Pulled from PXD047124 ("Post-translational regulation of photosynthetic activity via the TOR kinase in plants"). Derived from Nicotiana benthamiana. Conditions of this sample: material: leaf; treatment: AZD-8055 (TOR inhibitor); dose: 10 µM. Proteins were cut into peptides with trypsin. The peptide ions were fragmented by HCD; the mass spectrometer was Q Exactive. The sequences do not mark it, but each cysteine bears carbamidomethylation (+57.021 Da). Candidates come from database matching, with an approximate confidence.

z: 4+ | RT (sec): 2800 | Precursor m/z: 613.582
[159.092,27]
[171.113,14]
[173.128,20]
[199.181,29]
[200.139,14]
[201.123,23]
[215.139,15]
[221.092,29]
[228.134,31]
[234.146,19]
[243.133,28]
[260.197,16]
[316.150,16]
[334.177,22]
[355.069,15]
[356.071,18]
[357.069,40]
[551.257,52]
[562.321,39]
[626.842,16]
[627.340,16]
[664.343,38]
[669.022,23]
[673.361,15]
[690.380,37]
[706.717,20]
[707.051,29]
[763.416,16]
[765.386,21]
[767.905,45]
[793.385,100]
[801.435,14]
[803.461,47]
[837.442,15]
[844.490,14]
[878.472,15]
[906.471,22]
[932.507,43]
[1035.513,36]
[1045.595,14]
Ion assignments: 159.092 [W immonium], 221.092 [b2], 260.197 [y2], 334.177 [b3], 626.842 [y11++], 627.340 [y11++ isotope], 669.022 [y18+++], 706.717 [y19+++], 707.051 [y19+++ isotope], 763.416 [y21+++], 767.905 [y14++], 844.490 [y7]
Potential peptides:
- YGILNLDKPANPSSHEVVAWIK (0.90)
PTMs: none; Molecular formula: C113H175N29O32; Monoisotopic mass: 2450.2958 Da; Bond coverage: 8 of 21; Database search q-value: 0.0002